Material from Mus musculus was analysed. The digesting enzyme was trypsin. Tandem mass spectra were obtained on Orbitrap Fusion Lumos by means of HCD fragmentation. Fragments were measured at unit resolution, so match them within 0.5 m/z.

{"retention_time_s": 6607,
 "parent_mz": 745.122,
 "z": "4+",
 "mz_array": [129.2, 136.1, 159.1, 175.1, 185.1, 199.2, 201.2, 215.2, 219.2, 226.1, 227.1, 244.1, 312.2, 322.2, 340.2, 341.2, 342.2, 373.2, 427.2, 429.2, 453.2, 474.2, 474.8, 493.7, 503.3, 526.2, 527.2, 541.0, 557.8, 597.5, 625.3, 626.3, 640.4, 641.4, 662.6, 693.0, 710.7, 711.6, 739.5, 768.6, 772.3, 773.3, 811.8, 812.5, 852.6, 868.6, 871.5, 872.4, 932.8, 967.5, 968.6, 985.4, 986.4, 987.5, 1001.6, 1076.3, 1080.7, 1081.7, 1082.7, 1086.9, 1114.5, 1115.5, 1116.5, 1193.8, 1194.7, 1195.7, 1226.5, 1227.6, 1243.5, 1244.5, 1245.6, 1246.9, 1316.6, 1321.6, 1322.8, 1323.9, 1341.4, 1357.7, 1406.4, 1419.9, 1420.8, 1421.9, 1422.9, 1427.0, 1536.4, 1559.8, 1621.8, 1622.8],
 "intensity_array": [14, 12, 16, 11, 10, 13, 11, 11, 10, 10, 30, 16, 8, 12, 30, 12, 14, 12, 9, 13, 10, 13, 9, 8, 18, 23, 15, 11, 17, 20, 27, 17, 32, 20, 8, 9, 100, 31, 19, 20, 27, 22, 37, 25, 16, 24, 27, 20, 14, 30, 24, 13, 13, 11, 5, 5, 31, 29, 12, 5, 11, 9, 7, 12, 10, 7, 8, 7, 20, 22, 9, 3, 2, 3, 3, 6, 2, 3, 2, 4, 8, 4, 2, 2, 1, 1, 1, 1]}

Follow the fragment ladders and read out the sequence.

The precursor has m/z 745.122 and charge 4+, which gives a neutral mass of 2976.459 Da.

y fragments, read from the C-terminus, starting with one water and one proton (19.018):
y1 175.1: +156.1 = R
y? 503.3: +328.2 = unidentified residues
y? 640.4: +137.1 = H
y? 739.5: +99.1 = V
y? 852.6: +113.1 = L/I
y? 967.5: +114.9 = D
y? 1080.7: +113.2 = L/I
y? 1193.8: +113.1 = L/I
y? 1322.8: +129.0 = E
y? 1419.9: +97.1 = P
y? 1621.8: +201.9 = a gap that fits A + M, or C + V, or D + S, or T + T (order open)
From the last y ion to the whole peptide (MH+): 1355.7 = unidentified residues

Beginning at a proton (1.007), read the b ions from the N-terminus:
b? 340.2: +339.2 = unidentified residues
b? 526.2: +186.0 = W
b? 625.3: +99.1 = V
b? 772.3: +147.0 = F
b? 871.5: +99.2 = V
b? 985.4: +113.9 = N
b? 1114.5: +129.1 = E
b? 1243.5: +129.0 = E

Joining the ladders at b 1243.5 and y 1621.8: 113.2 = L/I

What the steps support is [339.2 Da]WVFVNEEL[201.9 Da]PELLDLVH[328.2 Da]R; they leave the rest open. Read L as L or I.

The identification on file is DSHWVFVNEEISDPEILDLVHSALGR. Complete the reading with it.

339.2: DSH, 339.118 by calculation
201.9: SD, 202.059 by calculation
328.2: SALG, 328.175 by calculation
Calculated mass 2976.462 Da; observed 2976.459 Da.

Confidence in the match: almost certain
Ion assignments: [(159.1, "immonium W"), (175.1, "y1"), (185.1, "b2-H2O"), (215.2, "y2-NH3"), (312.2, "a3"), (322.2, "b3-H2O"), (340.2, "b3"), (474.2, "y13+++"), (503.3, "y5"), (526.2, "b4"), (541.0, "y10++"), (557.8, "b9++"), (597.5, "y11++"), (625.3, "b5"), (640.4, "y6"), (710.7, "y13++"), (739.5, "y7"), (772.3, "b6"), (811.8, "y15++"), (852.6, "y8"), (871.5, "b7"), (932.8, "y17++"), (967.5, "y9"), (985.4, "b8"), (1080.7, "y10"), (1114.5, "b9"), (1115.5, "b9 isotope"), (1193.8, "y11"), (1194.7, "y11 isotope"), (1226.5, "b10-NH3 or y22++"), (1243.5, "b10"), (1322.8, "y12"), (1419.9, "y13"), (1621.8, "y15"), (1622.8, "y15 isotope")]